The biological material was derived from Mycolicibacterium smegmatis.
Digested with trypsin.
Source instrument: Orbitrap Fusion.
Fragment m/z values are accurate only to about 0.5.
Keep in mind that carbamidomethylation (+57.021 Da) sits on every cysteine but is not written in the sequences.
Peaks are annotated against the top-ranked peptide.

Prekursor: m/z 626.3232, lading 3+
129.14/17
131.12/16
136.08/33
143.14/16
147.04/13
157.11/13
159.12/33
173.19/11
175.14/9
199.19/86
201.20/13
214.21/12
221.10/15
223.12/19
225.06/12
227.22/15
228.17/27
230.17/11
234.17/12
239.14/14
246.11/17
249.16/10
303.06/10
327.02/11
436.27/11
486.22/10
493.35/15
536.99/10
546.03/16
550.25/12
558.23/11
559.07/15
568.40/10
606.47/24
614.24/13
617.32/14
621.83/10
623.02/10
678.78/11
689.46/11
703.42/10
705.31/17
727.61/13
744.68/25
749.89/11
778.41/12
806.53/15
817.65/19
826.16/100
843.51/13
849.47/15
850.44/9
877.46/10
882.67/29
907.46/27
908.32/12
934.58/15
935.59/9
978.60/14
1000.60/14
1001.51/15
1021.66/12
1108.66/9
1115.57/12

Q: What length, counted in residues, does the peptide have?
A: 15 residues long.

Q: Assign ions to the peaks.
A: y1-H2O (129.14), immonium Y (136.08), y1 (147.04), a2 (199.19), b2 (227.22), y2-H2O (228.17), y2 (246.11), b4-H2O (486.22), b9++ (550.25), y9++ (558.23), y12++ (744.68), y6 (778.41), y13++ (826.16), y7 (849.47), y7 M+1 (850.44), y14++ (882.67), y8 (978.60), y9 (1115.57)

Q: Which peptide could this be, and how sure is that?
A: LIYNEEHEAFRQTVK
Certainty: near certain
Close rivals: -